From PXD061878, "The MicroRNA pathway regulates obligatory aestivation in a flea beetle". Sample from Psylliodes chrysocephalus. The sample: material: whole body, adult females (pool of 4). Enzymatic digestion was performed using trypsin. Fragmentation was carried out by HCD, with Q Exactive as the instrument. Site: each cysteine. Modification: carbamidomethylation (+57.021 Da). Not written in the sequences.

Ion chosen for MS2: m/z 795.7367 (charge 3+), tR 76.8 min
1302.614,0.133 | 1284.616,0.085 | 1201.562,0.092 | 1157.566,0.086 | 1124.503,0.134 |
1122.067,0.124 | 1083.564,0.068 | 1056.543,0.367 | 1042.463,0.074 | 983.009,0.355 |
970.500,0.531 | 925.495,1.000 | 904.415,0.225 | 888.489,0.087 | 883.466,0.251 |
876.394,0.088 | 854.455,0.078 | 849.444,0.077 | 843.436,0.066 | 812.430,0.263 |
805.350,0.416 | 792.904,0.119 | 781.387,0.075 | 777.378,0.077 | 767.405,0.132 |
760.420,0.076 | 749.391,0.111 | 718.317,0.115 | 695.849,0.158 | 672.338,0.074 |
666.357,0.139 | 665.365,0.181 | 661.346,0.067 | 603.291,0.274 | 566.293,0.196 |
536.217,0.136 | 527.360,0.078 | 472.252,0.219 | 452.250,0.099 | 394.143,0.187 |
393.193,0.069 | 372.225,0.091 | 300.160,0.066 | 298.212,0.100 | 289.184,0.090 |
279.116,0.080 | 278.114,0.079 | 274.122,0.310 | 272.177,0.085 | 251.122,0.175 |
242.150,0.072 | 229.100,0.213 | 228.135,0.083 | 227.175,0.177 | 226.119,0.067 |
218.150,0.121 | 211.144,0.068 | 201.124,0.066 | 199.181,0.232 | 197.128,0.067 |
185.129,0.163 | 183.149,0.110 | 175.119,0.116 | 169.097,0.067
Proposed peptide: AAMFDPSRPVETISAFVNYAAK
Estimated probability: 99%
Mods: none
Elemental formula: C108H165N27O32S
Intensity explained: 52%
Bonds covered: 14 of 21
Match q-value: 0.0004
Taxon: Psylliodes chrysocephalus
Annotated peaks: int PV at 197.128, y2-NH3 at 201.124, y2 at 218.150, int MF-CO at 251.122, b3 at 274.122, int NY at 278.114, int MF at 279.116, y3 at 289.184, int MFD at 394.143, y4 at 452.250, b5 at 536.217, y5 at 566.293, y6 at 665.365, int PSRPVE at 666.357, y7 at 812.430, y8 at 883.466, y17 2+ at 925.495, y9 at 970.500, y18 2+ at 983.009, y19 2+ at 1056.543, y20 2+ at 1122.067, b11 at 1201.562, b12-H2O at 1284.616, b12 at 1302.614